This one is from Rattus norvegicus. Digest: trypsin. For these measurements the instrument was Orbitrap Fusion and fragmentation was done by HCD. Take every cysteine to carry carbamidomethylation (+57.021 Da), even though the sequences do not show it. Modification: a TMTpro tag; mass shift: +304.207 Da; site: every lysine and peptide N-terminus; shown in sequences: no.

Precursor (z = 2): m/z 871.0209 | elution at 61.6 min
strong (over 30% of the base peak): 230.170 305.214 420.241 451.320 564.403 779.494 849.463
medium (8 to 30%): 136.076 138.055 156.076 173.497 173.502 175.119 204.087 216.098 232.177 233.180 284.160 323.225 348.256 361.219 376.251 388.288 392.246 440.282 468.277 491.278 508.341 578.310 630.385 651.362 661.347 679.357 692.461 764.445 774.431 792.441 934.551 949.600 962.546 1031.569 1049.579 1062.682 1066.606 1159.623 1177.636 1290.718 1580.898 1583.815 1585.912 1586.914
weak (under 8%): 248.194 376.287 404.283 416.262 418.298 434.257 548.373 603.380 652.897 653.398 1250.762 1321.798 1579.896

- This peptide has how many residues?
  The peptide has 11 residues.

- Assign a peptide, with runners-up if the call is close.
  1. DASTLGLSQIK (confidence 99%)

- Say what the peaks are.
  216.098 → int(SQ)
305.214 → tag ion
392.246 → a_1
420.241 → b_1
451.320 → y_1
491.278 → b_2
564.403 → y_2
578.310 → b_3
651.362 → a_4
661.347 → b_4-H2O
679.357 → b_4
692.461 → y_3
764.445 → a_5
774.431 → b_5-H2O
779.494 → y_4
792.441 → b_5
849.463 → b_6
934.551 → a_7
949.600 → y_6
962.546 → b_7
1031.569 → b_8-H2O
1049.579 → b_8
1062.682 → y_7
1159.623 → b_9-H2O
1177.636 → b_9
1250.762 → y_9
1290.718 → b_10
1321.798 → y_10